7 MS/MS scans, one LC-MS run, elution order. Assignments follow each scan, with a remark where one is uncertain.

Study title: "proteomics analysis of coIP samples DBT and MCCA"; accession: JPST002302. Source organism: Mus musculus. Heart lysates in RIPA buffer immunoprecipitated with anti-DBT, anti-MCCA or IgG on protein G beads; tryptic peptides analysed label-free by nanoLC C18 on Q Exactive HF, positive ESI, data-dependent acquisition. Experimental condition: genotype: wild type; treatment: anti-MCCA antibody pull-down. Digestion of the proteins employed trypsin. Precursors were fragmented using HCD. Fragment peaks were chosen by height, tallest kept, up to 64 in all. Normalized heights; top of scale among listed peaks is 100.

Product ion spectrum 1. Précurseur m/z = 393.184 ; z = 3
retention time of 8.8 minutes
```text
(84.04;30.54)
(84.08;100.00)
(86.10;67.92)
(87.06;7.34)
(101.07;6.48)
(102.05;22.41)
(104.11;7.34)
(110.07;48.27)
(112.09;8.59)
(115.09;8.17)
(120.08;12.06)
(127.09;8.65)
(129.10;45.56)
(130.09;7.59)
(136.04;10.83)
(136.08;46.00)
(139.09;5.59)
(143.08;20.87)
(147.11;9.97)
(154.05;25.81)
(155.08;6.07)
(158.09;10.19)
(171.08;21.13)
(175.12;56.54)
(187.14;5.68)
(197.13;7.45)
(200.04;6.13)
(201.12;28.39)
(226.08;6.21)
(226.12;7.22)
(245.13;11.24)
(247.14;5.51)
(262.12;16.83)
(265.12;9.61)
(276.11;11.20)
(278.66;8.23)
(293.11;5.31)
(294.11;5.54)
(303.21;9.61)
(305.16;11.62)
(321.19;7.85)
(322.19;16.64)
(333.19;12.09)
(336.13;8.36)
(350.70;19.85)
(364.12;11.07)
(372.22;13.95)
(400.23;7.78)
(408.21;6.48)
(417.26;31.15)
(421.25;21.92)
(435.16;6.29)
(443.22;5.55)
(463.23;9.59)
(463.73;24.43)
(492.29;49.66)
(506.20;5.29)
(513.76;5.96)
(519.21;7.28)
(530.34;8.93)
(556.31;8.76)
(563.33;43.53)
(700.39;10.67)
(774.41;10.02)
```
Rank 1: SM[Oxidation]QN[Deamidated]HAAVFR
Est. probability: 90%
Could also be: SM[Oxidation]Q[Deamidated]NHAAVFR (10%)
Formula: C49H76N16O16S
Backbone bonds with an ion: 7 of 9
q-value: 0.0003
Organism: Mus musculus
Observed mass: 1176.530 Da
Residues the ladder does not order: S1-Q3
Peaks accounted for under the best match:
- 84.04: imm Q-NH3
- 101.07: imm Q
- 110.07: imm H
- 112.09: imm R-NH3
- 120.08: imm F
- 158.09: y(1)-NH3
- 171.08: b(2)-CH4SO
- 175.12: y(1)
- 305.16: y(2)-NH3
- 322.19: y(2)
- 350.70: y(6)^2
- 408.21: y(7)^2
- 421.25: y(3)
- 463.73: y(8)-NH3^2
- 492.29: y(4)
- 563.33: y(5)
- 700.39: y(6)

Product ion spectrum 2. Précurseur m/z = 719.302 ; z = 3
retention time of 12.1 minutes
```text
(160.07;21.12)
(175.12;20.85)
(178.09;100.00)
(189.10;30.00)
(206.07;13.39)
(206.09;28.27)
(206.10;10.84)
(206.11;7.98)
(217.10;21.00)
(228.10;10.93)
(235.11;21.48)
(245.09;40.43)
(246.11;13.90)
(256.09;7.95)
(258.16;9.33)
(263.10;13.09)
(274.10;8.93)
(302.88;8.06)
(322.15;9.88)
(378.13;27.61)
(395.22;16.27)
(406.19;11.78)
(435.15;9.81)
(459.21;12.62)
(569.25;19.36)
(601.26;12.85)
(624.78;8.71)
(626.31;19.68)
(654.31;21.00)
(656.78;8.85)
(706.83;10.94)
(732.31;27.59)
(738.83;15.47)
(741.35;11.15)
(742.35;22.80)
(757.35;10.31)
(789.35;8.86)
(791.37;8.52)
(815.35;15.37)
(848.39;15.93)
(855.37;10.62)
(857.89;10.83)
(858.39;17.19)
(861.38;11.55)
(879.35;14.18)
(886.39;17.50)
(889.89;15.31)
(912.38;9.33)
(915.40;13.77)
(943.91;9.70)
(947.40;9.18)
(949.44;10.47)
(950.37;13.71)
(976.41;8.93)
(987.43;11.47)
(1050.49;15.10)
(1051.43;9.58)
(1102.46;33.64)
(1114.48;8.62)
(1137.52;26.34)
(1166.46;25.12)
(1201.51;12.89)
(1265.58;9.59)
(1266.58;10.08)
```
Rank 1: [Acetyl]-YGDGGSTFQSTTGHC[Carbamidomethyl]VHM[Oxidation]R
Est. probability: 85%
Formula: C88H130N28O32S2
Backbone bonds with an ion: 12 of 18
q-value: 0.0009
Organism: Mus musculus
Observed mass: 2154.884 Da
Residues the ladder does not order: Y1-G2, G5-S6, F8-Q9, H14-V16
Peaks accounted for:
- 175.12: y(1)
- 178.09: a(1)
- 228.10: int. GST-H2O
- 235.11: a(2)
- 245.09: b(2)-H2O
- 246.11: int. GST
- 258.16: y(2)-CH4SO
- 263.10: b(2)
- 322.15: y(2)
- 378.13: b(3)
- 395.22: y(3)-CH4SO
- 435.15: b(4)
- 459.21: y(3)
- 601.26: y(10)^2
- 654.31: y(5)-CH4SO
- 656.78: y(11)-NH3^2
- 706.83: y(12)-CH4SO^2
- 738.83: y(12)^2
- 757.35: y(13)-CH4SO^2
- 789.35: y(13)^2
- 791.37: y(6)-CH4SO
- 848.39: y(7)-CH4SO
- 855.37: y(6)
- 857.89: y(16)-CH4SO^2
- 858.39: y(16)-CH4SO^2+i
- 861.38: y(15)^2
- 889.89: y(16)^2
- 912.38: y(7)
- 915.40: y(17)-CH4SO^2
- 947.40: y(17)^2
- 949.44: y(8)-CH4SO
- 1050.49: y(9)-CH4SO
- 1114.48: y(9)
- 1137.52: y(10)-CH4SO
- 1201.51: y(10)
- 1265.58: y(11)-CH4SO
- 1266.58: y(11)-CH4SO+i

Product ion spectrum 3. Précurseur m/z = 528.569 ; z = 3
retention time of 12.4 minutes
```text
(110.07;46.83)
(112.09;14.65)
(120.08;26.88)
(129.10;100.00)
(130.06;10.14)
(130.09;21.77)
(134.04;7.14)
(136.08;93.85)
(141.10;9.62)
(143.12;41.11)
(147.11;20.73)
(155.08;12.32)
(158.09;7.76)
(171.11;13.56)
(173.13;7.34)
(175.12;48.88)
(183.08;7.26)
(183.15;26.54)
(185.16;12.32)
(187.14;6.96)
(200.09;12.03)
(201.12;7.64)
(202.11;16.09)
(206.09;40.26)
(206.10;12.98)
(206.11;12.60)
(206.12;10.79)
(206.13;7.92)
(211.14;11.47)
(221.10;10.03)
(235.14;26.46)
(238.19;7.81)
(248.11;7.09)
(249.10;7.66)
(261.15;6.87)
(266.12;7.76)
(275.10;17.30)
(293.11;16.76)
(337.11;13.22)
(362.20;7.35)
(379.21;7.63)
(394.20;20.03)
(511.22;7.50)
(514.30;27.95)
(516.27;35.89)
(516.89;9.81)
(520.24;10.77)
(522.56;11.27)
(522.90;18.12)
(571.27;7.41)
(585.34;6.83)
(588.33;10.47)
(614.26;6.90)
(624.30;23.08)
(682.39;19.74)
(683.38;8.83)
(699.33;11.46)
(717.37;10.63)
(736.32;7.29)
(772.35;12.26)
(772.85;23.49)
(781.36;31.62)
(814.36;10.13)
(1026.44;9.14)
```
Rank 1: QADTFPDRDHFGR + a sodium ion in place of a proton (+21.982 Da) (site open)
Est. probability: 40%
Observed mass: 1582.685 Da
Peaks accounted for:
- 110.07: imm H
- 112.09: imm R-NH3
- 120.08: imm F
- 158.09: y(1)-NH3
- 175.12: y(1)
- 183.08: b(2)-NH3
- 337.11: b(3)
- 379.21: y(3)
- 394.20: y(6)^2
- 516.27: y(4)
- 522.56: parent-H2O^3
- 522.90: parent-H2O^3+i
- 614.26: y(5)-NH3
- 624.30: y(10)^2

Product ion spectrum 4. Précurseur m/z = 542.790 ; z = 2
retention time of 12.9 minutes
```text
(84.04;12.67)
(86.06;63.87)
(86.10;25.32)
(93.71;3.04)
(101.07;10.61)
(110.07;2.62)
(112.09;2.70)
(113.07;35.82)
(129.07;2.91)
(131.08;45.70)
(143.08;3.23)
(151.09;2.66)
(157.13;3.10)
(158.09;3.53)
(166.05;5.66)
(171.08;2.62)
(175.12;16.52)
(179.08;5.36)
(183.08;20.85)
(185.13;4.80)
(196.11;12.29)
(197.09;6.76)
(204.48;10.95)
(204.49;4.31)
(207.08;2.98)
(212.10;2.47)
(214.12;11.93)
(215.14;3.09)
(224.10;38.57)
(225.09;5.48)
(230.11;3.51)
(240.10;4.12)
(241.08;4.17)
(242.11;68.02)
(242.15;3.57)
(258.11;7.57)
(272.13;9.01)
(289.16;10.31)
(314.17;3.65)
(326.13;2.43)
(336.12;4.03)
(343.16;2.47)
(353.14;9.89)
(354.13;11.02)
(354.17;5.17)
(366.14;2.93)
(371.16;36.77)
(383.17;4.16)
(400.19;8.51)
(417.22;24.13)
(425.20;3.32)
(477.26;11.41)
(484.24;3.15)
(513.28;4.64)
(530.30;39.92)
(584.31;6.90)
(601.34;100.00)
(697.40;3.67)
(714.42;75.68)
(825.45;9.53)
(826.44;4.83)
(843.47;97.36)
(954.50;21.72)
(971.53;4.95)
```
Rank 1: [Acetyl]-AQEIALQNR
Est. probability: 80%
Observed mass: 1083.565 Da
Peaks accounted for:
- 84.04: imm E-H2O
- 86.06: a(1)
- 86.10: imm L/I
- 101.07: imm Q
- 112.09: imm R-NH3
- 157.13: int. IA-CO
- 158.09: y(1)-NH3
- 175.12: y(1)
- 185.13: int. IA
- 214.12: a(2)
- 224.10: b(2)-H2O
- 225.09: b(2)-NH3
- 230.11: int. QE-CO
- 240.10: int. QE-H2O
- 242.11: b(2)
- 242.15: int. LQ
- 258.11: int. QE
- 272.13: y(2)-NH3
- 289.16: y(2)
- 314.17: int. EIA
- 343.16: a(3)
- 353.14: b(3)-H2O
- 354.13: b(3)-NH3
- 371.16: b(3)
- 400.19: y(3)-NH3
- 417.22: y(3)
- 477.26: y(8)-H2O^2
- 484.24: b(4)
- 513.28: y(4)-NH3
- 530.30: y(4)
- 584.31: y(5)-NH3
- 601.34: y(5)
- 697.40: y(6)-NH3
- 714.42: y(6)
- 825.45: y(7)-H2O
- 826.44: y(7)-NH3
- 843.47: y(7)
- 954.50: y(8)-NH3
- 971.53: y(8)

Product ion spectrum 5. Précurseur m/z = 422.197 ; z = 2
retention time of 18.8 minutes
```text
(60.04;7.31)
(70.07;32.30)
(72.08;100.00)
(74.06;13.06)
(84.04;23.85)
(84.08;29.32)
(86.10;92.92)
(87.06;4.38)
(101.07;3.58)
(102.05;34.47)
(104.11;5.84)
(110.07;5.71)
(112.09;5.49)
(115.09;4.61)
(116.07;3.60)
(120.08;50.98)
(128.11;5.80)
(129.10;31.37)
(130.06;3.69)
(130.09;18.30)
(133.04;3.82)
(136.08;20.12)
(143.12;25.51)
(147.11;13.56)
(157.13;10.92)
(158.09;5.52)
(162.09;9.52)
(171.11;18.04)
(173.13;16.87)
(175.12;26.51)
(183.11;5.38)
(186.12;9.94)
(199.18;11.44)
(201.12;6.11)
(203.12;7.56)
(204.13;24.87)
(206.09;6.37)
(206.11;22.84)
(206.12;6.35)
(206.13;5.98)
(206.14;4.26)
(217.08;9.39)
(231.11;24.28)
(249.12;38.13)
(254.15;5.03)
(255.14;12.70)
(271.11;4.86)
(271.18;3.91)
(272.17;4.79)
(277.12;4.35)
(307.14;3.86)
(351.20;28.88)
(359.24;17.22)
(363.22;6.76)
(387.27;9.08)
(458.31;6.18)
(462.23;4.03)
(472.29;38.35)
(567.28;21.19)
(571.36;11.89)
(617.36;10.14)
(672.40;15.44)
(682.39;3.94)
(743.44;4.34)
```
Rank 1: [Acetyl]-SFSEFGK
Est. probability: 55%
Observed mass: 842.379 Da
Peaks accounted for:
- 60.04: imm S
- 84.04: imm E-H2O
- 84.08: imm K-NH3
- 102.05: a(1)
- 120.08: imm F
- 129.10: y(1)-H2O
- 130.09: y(1)-NH3
- 147.11: y(1)
- 186.12: y(2)-H2O
- 204.13: y(2)
- 249.12: a(2)
- 277.12: b(2)
- 351.20: y(3)
- 462.23: y(4)-H2O
- 567.28: y(5)

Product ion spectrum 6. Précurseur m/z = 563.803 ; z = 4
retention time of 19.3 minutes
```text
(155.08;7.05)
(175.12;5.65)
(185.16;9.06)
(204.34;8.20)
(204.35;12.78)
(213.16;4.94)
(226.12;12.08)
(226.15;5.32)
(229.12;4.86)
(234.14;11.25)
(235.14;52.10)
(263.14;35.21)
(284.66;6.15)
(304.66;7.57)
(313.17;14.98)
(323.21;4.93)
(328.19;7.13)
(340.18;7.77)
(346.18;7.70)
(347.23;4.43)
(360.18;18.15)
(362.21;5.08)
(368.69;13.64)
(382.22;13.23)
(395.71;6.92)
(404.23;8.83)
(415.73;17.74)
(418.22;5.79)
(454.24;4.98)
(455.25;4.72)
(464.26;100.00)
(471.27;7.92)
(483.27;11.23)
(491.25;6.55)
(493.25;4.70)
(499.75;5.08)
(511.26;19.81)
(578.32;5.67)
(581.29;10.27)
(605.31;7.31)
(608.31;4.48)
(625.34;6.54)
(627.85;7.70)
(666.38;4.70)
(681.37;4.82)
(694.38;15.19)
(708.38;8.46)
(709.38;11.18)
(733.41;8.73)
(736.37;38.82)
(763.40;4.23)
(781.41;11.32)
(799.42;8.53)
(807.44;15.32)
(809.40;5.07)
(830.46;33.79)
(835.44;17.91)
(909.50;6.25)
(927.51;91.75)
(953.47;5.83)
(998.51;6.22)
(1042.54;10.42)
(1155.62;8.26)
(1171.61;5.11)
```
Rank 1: unassigned
Observed mass: 2251.183 Da

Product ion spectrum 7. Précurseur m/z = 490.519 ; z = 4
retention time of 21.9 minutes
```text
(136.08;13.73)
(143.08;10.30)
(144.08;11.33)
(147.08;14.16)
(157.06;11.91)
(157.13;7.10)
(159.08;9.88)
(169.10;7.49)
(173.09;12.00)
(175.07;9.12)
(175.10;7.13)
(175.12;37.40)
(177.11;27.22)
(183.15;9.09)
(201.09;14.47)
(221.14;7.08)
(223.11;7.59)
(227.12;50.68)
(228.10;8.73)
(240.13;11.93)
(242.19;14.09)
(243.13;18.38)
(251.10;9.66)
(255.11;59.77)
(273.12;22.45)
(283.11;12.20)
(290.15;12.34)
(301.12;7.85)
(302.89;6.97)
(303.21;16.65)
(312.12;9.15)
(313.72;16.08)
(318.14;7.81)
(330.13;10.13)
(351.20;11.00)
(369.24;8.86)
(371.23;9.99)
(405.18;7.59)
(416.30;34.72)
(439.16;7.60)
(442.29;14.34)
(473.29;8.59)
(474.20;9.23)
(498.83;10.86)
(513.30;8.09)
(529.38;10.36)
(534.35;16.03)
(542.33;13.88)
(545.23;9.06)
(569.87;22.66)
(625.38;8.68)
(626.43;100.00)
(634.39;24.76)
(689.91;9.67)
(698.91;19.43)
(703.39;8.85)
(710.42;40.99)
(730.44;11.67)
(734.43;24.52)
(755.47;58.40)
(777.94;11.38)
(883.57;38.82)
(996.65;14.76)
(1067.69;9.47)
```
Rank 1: [Acetyl]-QFSSAEEAALKEPIIKR
Est. probability: 85%
Formula: C87H143N23O28
Backbone bonds with an ion: 15 of 16
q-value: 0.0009
Organism: Mus musculus
Observed mass: 1958.047 Da
Residues the ladder does not order: Q1-F2
Peaks accounted for:
- 143.08: a(1)
- 147.08: int. SS-CO
- 157.06: int. SS-H2O
- 159.08: int. SA
- 173.09: int. AE-CO
- 175.07: int. SS
- 175.12: y(1)
- 201.09: int. AE
- 242.19: int. LK
- 290.15: a(2)
- 301.12: b(2)-NH3
- 303.21: y(2)
- 312.12: int. AEE-H2O
- 313.72: y(5)^2
- 318.14: b(2)
- 330.13: int. AEE
- 369.24: y(6)-H2O^2
- 371.23: int. LKE
- 405.18: b(3)
- 416.30: y(3)
- 442.29: y(7)^2
- 474.20: b(4)-H2O
- 498.83: y(8)^2
- 529.38: y(4)
- 534.35: y(9)^2
- 545.23: b(5)-H2O
- 569.87: y(10)^2
- 625.38: y(11)-H2O^2
- 626.43: y(5)
- 634.39: y(11)^2
- 689.91: y(12)-H2O^2
- 698.91: y(12)^2
- 734.43: y(13)^2
- 755.47: y(6)
- 777.94: y(14)^2
- 883.57: y(7)
- 996.65: y(8)
- 1067.69: y(9)